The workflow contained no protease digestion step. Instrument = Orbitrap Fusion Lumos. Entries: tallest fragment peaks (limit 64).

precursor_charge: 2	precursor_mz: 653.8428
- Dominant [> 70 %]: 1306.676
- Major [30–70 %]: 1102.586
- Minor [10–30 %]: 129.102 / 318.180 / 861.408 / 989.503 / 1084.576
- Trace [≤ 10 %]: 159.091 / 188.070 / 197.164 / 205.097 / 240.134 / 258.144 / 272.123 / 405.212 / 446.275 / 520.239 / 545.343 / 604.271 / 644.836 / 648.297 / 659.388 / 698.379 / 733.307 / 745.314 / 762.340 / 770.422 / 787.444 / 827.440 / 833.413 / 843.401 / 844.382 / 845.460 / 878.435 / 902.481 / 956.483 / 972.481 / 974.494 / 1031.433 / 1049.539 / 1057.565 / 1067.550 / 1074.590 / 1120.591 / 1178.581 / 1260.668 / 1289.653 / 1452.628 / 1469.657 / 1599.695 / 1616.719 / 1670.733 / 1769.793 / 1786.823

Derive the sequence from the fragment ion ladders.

At charge 2+, a precursor m/z of 653.8428 gives a neutral mass of 1305.671 Da.

y ions, from the C-terminus, starting at water plus a proton (19.018):
y1 205.097: +186.079 = W
y2 318.180: +113.083 = L/I
y3 446.275: +128.095 = K
y4 545.343: +99.068 = V
y5 659.388: +114.045 = N
y6 787.444: +128.056 = Q
y8 1049.539: +262.095 = a gap that fits D + F, or M + M (order open)
y9 1178.581: +129.042 = E
From the final y ion to the full peptide (MH+): 128.10 = K

b series read N-terminus first; origin at a proton (1.007):
b2 258.144: +257.137 = a gap that fits E + K, or R + T (order open)
b3 405.212: +147.068 = F
b4 520.239: +115.027 = D
b5 648.297: +128.058 = Q
b6 762.340: +114.043 = N
b7 861.408: +99.068 = V
b8 989.503: +128.095 = K
b9 1102.586: +113.083 = L/I
Taking water and the last b ion from MH+ leaves 186.08 = W

The sequence assigned to this spectrum is KEFDQNVKLW, and its computed mass is 1305.672 Da. Telling L from I takes more than these masses.

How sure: 0.99
Fragment assignments:
- 159.091: imm W
- 205.097: y(1)
- 240.134: b(2)-H2O
- 258.144: b(2)
- 318.180: y(2)
- 405.212: b(3)
- 446.275: y(3)
- 520.239: b(4)
- 545.343: y(4)
- 644.836: precursor-H2O++
- 648.297: b(5)
- 659.388: y(5)
- 745.314: b(6)-NH3
- 762.340: b(6)
- 770.422: y(6)-NH3
- 787.444: y(6)
- 833.413: a(7)
- 843.401: b(7)-H2O
- 844.382: b(7)-NH3
- 861.408: b(7)
- 972.481: b(8)-NH3
- 989.503: b(8)
- 1049.539: y(8)
- 1074.590: a(9)
- 1084.576: b(9)-H2O
- 1102.586: b(9)
- 1178.581: y(9)
- 1306.676: precursor